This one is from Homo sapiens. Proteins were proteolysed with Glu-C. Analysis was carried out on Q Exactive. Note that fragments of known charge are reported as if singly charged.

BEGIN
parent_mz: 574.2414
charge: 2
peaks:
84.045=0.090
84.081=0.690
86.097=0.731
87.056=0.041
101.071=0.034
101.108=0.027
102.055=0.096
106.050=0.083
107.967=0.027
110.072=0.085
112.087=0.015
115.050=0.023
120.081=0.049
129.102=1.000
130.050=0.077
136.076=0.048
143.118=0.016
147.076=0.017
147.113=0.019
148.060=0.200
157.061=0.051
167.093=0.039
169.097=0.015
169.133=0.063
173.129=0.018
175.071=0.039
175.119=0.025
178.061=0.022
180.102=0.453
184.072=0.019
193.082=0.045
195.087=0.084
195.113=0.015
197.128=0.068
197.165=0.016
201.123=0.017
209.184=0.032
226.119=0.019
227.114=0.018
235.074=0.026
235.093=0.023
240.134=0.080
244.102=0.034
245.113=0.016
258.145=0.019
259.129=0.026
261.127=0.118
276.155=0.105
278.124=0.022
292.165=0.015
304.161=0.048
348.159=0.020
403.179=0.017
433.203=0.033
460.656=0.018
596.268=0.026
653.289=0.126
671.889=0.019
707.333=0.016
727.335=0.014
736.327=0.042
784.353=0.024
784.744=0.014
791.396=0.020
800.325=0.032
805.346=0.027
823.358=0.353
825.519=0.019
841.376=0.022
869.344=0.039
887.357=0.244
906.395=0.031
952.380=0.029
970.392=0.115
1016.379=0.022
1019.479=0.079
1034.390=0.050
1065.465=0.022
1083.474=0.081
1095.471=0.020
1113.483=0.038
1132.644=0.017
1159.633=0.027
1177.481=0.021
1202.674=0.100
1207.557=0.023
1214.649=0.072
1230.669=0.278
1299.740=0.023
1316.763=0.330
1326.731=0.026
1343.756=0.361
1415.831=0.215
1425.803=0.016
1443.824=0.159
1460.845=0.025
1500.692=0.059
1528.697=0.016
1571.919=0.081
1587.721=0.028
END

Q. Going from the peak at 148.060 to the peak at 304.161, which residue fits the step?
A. Delta = 156.101; match: arginine (R) (residue mass 156.101).

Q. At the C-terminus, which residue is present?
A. The residue is glutamate (E).

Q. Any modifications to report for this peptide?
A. Yes - oxidation on M2 and oxidation on M4.

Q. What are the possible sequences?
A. IM[Oxidation]SM[Oxidation]GYERE (almost certain)

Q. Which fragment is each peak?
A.
ion	m/z
y1	148.060
y2	304.161
y3	433.203
y4	596.268
y5	653.289
y6	800.325
y7	887.357
y8	1034.390
b2	261.127
b3	348.159
y1-H2O	130.050
y6-CH4SO	736.327
y7-CH4SO	823.358
y7-H2O	869.344
y8-CH4SO	970.392
y8-H2O	1016.379
b2-CH4SO	197.128
imm(E-H2O)	84.045
imm(L/I)	86.097
imm(E)	102.055
imm(R-NH3)	112.087
imm(Y)	136.076